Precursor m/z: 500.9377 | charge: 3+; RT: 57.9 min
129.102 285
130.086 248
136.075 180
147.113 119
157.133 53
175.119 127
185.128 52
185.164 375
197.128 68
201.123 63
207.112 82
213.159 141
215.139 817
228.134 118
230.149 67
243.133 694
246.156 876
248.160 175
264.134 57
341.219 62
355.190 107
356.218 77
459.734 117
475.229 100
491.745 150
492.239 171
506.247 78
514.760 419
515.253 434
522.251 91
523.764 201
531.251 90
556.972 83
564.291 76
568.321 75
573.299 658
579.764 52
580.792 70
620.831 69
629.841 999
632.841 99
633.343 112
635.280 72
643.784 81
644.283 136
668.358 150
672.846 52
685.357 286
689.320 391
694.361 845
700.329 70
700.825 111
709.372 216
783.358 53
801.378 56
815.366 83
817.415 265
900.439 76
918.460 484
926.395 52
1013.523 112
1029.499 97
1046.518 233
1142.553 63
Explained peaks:
| m/z | ion |
|---|---|
| 629.841 | y11++ |
| 246.156 | y2 |
| 694.361 | y12++ |
| 215.139 | a2 |
| 243.133 | b2 |
| 573.299 | y10++ |
| 918.460 | y8 |
| 515.253 | y9-NH3++ |
| 514.760 | y9-H2O++ |
| 689.320 | y6 |
| 185.164 | int. IV-CO |
| 685.357 | y12-H2O++ |
| 817.415 | y7 |
| 1046.518 | y9 |
| 523.764 | y9++ |
| 213.159 | int. IV |
| 175.119 | y1 |
| 228.134 | int. VQ |
| 459.734 | y8++ |
| 475.229 | y4 |
| 1029.499 | y9-NH3 |
| 356.218 | b3 |
| 564.291 | y10-H2O++ |
| 620.831 | y11-H2O++ |
| 230.149 | int. TK |
| 341.219 | int. IVQ |
Candidate peptides:
* IEIVQTKDVNDAR	0.99
Mods: none
Formula: C63H109N19O23
Calculated monoisotopic mass: 1499.7944 Da
Share of listed intensity explained: 70%
Backbone bonds with an ion: 10 of 12
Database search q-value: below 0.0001

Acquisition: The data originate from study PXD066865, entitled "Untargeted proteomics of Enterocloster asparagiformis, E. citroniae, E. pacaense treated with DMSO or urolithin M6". Conditions of this sample: material: cell lysate; treatment: vehicle (DMSO); time: 4 h. The protease here was trypsin. Measured on Orbitrap Fusion.